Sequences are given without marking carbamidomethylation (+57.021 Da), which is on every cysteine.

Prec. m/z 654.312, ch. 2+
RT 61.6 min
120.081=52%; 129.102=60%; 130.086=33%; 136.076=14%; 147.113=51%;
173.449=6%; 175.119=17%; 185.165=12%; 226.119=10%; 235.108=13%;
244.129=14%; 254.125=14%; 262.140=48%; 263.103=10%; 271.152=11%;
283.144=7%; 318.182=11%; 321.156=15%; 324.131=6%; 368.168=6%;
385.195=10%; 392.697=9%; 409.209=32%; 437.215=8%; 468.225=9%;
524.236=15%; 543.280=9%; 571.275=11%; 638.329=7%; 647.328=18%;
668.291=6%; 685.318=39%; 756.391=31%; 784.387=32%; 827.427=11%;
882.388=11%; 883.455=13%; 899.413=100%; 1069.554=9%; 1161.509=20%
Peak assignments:
m/z 120.08: immonium F
m/z 129.10: y_1-H2O
m/z 130.09: y_1-NH3
m/z 147.11: y_1
m/z 235.11: internal-DF-CO
m/z 244.13: y_2-H2O
m/z 254.13: b_2-NH3
m/z 262.14: y_2
m/z 263.10: internal-DF
m/z 271.15: b_2
m/z 368.17: b_3-NH3
m/z 385.20: b_3
m/z 392.70: b_6^2+
m/z 409.21: y_3
m/z 524.24: y_4
m/z 543.28: a_4
m/z 571.28: b_4
m/z 668.29: b_5-NH3
m/z 685.32: b_5
m/z 756.39: a_6
m/z 784.39: b_6
m/z 882.39: b_7-NH3
m/z 899.41: b_7
m/z 1161.51: b_9
Interpretation: NRNWNVDFDK, probability 0.99
Modified residues: none; Formula: C57H82N18O18; Calculated mass: 1306.6054 Da; Explained intensity: 79%; Backbone bonds with an ion: 8 of 9; From protein: Uncharacterized protein (HMPREF0397_1320, D5RDN5); Species: Fusobacterium nucleatum; Observed mass: 1306.609 Da; Order taken from the database: N1-R2

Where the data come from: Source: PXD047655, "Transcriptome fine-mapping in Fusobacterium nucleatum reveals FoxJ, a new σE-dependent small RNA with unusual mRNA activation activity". The sample is from Fusobacterium nucleatum subsp. nucleatum ATCC 23726. Experimental condition: strain: ATCC 23726; material: cells; genome: NZ_CP028109.1. Proteins were cut into peptides with trypsin. The fragmentation method was HCD, and the measurements were made on Orbitrap Fusion.